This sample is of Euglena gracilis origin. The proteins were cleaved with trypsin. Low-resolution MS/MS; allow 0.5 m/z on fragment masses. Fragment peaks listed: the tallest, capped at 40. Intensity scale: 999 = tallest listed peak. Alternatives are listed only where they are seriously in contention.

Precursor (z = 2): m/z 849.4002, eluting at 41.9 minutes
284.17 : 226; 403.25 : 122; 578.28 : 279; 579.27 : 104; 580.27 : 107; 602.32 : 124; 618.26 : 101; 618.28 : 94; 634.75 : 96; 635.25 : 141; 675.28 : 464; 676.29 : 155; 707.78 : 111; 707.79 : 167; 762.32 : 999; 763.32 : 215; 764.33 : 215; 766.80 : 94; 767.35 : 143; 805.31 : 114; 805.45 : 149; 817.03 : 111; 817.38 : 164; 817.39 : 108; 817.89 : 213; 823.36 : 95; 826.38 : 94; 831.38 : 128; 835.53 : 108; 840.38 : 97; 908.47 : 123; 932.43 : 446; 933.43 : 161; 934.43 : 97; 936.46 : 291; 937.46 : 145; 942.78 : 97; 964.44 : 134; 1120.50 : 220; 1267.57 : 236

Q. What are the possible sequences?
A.
* GILFM[+15.9949]GMGISGGEEGAR (confidence 98%)

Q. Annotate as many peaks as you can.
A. 762.32: y8 | 675.28: y7 | 932.43: y10 | 936.46: b9 | 578.28: b5 | 1267.57: y13 | 284.17: b3 | 1120.50: y12 | 763.32: y8 isotope | 707.79: y14^2 | 933.43: y10 isotope | 676.29: y7 isotope | 805.45: b8-H2O | 937.46: b9 isotope | 635.25: b6 | 908.47: a9 | 403.25: a4 | 579.27: b5 isotope | 618.26: y6 | 840.38: precursor-H2O^2 | 823.36: b8

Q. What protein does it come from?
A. 6-phosphogluconate dehydrogenase, decarboxylating (gnd, B2NIV9), residues 121 to 137.

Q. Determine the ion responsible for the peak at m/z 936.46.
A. m/z 936.46, ion b9, the first 9 residues (GILFMGMGI), charge 1+.

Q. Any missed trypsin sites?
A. No missed cleavages.

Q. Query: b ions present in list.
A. b3, b5, b6, b8 and b9.